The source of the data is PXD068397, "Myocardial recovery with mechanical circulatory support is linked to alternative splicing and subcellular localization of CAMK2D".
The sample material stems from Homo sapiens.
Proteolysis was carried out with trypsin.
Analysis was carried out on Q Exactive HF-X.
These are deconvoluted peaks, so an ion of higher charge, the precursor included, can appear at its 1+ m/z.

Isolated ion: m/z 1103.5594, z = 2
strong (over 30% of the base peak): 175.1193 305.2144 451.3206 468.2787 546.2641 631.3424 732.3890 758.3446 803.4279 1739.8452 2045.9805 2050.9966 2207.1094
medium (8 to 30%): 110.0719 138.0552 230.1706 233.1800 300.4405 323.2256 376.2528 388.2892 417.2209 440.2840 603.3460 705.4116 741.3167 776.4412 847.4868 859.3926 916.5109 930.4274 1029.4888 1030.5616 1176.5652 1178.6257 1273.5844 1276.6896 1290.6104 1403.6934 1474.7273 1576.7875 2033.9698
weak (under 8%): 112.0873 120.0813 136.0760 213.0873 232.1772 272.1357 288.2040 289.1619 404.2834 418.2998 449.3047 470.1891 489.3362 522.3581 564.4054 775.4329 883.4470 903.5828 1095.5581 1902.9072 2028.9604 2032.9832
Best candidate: (+304.21)-YYTAINFVATPDEQNR
Match confidence: confident, 99%
PTMs: a TMTpro tag on the N-terminus; Monoisotopic mass: 2205.1027 Da; Error: +0.7 ppm; Bond coverage: 14 of 15; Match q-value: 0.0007; Source protein: Attractin (ATRN, O75882); Order taken from the database: P11-D12
Identified fragments: 112.0873 imm R-NH3 | 120.0813 imm F | 136.0760 imm Y | 175.1193 y1 | 213.0873 int PD | 272.1357 y2-NH3 | 289.1619 y2 | 305.2144 cleaved tag | 417.2209 y3 | 440.2840 a1 | 468.2787 b1 | 470.1891 int PDEQ | 546.2641 y4 | 603.3460 a2 | 631.3424 b2 | 732.3890 b3 | 741.3167 y6-NH3 | 758.3446 y6 | 775.4329 a4 | 803.4279 b4 | 859.3926 y7 | 916.5109 b5 | 930.4274 y8 | 1029.4888 y9 | 1030.5616 b6 | 1176.5652 y10 | 1273.5844 y11-NH3 | 1276.6896 b8 | 1290.6104 y11 | 1403.6934 y12 | 1474.7273 y13